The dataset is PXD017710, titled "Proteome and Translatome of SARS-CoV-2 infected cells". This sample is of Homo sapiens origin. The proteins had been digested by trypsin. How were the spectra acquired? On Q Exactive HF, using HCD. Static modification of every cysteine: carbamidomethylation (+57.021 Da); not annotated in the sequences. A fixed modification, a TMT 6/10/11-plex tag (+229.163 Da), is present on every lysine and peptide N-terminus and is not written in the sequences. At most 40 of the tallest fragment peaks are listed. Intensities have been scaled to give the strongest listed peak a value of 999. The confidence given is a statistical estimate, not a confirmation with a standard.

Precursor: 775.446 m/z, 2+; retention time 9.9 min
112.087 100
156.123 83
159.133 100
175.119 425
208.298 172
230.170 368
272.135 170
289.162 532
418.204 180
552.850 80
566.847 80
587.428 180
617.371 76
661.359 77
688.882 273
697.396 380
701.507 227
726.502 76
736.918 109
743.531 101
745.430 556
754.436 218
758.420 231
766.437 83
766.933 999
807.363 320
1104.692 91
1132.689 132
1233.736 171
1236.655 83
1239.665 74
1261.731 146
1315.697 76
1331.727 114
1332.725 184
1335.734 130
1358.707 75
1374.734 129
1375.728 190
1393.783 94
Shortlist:
- KRPYEENR (0.98)
Modifications: only the fixed ones
Backbone bonds with an ion: 5 of 7
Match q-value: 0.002
Protein: Heterogeneous nuclear ribonucleoprotein U-like protein 1 (HNRNPUL1, Q9BUJ2)
Residues: 172-179
Precursor neutral mass: 1548.877 Da
Peak labels: {"precursor-NH3²⁺": 766.933, "y2": 289.162, "y1": 175.119, "whole tag": 230.170, "y6": 807.363, "b1": 587.428, "y3": 418.204, "a6": 1233.736, "y2-NH3": 272.135, "b6": 1261.731, "b5": 1132.689, "b2": 743.531, "imm. R-NH3": 112.087, "a5": 1104.692, "precursor-H2O²⁺": 766.437, "b5²⁺": 566.847, "b2-NH3": 726.502}